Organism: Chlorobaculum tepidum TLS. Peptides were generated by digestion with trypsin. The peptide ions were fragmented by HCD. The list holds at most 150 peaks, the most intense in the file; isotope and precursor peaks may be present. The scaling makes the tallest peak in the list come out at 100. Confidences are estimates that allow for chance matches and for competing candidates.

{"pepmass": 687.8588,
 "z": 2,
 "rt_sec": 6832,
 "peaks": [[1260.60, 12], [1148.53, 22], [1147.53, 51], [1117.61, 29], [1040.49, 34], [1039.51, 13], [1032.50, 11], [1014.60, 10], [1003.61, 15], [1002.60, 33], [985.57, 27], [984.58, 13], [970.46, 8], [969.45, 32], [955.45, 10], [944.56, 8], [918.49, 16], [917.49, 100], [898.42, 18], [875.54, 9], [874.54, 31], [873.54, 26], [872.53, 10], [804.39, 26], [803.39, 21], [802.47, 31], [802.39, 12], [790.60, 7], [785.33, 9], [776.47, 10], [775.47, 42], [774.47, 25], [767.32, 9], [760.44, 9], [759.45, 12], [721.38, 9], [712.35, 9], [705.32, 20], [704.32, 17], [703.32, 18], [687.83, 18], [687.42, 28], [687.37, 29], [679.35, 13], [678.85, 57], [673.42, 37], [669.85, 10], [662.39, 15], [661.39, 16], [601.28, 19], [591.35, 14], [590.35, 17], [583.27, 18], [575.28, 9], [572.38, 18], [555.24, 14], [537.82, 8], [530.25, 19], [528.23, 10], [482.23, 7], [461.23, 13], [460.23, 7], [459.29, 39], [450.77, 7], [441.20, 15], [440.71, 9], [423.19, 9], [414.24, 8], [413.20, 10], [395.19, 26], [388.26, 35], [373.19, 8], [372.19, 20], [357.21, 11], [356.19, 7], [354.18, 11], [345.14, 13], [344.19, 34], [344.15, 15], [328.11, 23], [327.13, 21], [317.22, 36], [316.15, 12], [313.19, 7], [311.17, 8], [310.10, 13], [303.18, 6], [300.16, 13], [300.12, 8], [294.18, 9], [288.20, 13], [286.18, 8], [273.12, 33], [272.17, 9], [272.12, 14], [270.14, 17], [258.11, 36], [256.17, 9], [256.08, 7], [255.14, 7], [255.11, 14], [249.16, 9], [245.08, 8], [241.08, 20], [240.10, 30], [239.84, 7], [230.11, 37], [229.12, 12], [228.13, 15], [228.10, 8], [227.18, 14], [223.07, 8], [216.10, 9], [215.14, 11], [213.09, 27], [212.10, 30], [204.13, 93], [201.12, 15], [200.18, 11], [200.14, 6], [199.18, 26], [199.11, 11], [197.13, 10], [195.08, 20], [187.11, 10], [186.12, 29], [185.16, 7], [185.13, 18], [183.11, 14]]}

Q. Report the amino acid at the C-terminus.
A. Lysine (K)

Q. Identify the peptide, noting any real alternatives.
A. QESIDETLAAIGK (confident, 99%)

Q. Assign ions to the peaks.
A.
m/z 186.12: y2-H2O
m/z 187.11: y2-NH3
m/z 204.13: y2
m/z 230.11: a2
m/z 240.10: b2-H2O
m/z 241.08: b2-NH3
m/z 256.17: internal LAA
m/z 258.11: b2
m/z 286.18: internal TLA
m/z 313.19: internal AAIG
m/z 316.15: internal SID
m/z 317.22: y3
m/z 327.13: b3-H2O
m/z 328.11: b3-NH3
m/z 345.14: b3
m/z 357.21: internal TLAA
m/z 388.26: y4
m/z 441.20: b4-NH3
m/z 459.29: y5
m/z 555.24: b5-H2O
m/z 572.38: y6
m/z 673.42: y7
m/z 678.85: p-H2O²⁺
m/z 679.35: p-H2O²⁺+i
m/z 785.33: b7-H2O
m/z 802.47: y8
m/z 898.42: b8-H2O
m/z 917.49: y9
m/z 918.49: y9+i
m/z 969.45: b9-H2O
m/z 970.46: b9-H2O+i
m/z 1040.49: b10-H2O
m/z 1117.61: y11
Probably mixed in: SGAGVQVLATASALK (2+), giving b3 216.10, b4 273.12, b5 372.19, y6 590.35, y7 661.39, y8 774.47, y9 873.54